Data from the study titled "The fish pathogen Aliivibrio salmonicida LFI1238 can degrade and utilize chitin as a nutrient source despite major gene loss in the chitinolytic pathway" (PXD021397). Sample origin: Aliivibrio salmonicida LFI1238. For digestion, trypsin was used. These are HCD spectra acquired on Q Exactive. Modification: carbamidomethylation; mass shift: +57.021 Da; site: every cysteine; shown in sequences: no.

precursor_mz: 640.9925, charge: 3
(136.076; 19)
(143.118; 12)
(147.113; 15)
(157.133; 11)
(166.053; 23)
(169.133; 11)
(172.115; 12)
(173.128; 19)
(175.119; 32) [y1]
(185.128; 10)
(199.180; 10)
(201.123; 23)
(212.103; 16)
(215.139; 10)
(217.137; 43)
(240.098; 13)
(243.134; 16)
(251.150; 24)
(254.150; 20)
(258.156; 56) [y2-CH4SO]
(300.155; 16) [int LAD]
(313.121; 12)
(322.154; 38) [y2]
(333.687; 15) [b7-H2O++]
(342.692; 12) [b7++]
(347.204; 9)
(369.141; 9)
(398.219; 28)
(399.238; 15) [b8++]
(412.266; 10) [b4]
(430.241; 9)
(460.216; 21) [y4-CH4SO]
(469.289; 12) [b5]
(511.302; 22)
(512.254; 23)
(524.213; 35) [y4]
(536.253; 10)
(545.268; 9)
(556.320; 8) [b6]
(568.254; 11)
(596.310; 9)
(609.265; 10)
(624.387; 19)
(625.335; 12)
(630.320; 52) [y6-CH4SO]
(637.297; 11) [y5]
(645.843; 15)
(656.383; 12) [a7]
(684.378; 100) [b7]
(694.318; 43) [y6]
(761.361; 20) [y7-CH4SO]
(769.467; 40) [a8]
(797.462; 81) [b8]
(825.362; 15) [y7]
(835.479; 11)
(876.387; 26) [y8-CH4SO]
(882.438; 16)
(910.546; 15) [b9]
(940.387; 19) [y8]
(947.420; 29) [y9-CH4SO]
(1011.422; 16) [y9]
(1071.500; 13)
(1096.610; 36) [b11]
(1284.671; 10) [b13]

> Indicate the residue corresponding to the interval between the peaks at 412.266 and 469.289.
Observed 57.023, residue mass 57.021, matched to glycine (G).

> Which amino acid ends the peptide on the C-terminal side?
R (arginine).

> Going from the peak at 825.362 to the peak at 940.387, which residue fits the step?
The distance between the peaks is 115.025, which fits the residue mass of aspartate (D), 115.027.

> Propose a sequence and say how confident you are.
RVGVGSQILADMGISDM(ox)R
Confidence: confident, 99%